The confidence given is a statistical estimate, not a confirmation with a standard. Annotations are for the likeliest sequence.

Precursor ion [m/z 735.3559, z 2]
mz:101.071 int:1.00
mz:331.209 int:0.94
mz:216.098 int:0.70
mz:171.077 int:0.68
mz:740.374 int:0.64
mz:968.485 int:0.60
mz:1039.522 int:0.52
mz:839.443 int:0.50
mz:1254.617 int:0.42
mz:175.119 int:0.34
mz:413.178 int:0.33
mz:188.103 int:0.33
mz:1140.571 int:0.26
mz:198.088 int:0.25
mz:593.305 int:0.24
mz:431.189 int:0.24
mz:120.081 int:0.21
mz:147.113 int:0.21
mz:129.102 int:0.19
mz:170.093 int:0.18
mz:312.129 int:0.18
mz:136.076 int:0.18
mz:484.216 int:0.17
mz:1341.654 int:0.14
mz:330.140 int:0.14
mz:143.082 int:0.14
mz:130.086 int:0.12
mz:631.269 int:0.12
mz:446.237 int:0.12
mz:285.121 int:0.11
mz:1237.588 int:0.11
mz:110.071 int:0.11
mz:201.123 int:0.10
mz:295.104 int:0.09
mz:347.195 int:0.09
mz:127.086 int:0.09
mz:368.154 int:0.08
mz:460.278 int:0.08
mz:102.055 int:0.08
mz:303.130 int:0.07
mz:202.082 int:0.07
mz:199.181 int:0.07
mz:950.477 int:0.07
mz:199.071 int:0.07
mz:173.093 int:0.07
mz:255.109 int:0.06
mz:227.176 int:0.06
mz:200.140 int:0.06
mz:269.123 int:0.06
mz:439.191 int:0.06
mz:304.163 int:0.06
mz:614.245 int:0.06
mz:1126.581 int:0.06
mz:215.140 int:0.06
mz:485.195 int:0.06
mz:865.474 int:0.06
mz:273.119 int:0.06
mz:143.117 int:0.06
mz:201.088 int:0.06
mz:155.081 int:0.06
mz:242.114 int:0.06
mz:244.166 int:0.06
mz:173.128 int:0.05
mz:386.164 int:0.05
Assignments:
y1	175.12
y3	331.21
y4	446.24
y5	593.31
y6	740.37
y7	839.44
y8	968.49
y9	1039.52
y10	1140.57
y11	1254.62
y12	1341.65
b2	216.10
b3	330.14
b4	431.19
b6	631.27
y8-H2O	950.48
y11-NH3	1237.59
b2-H2O	198.09
b3-H2O	312.13
b4-H2O	413.18
b5-H2O	484.22
b5-NH3	485.20
b6-NH3	614.25
a1	101.07
a2	188.10
internal TA-H2O	155.08
internal TA	173.09
internal AE	201.09
internal SN	202.08
internal SNT-H2O	285.12
internal SNT	303.13
immonium E	102.06
immonium F	120.08
ID: (cam)-ASNTAEVFFDGVR (prob. 85%)
Modifications: carbamidomethylation on the N-terminus; Formula: C64H96N18O22; Explained intensity: 73%; Protein: Very long-chain specific acyl-CoA dehydrogenase, mitochondrial (ACADVL, P49748); Protein positions: 304-316; Taxon: Homo sapiens; Observed mass: 1468.697 Da; Order taken from the database: G11-V12

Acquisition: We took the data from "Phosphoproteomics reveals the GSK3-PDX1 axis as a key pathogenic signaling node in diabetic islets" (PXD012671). The study's record names Homo sapiens and Mus musculus. Sample conditions: material: pancreatic islets. Peptides were produced with trypsin as the protease. The fragmentation method was HCD, and the measurements were made on Q Exactive.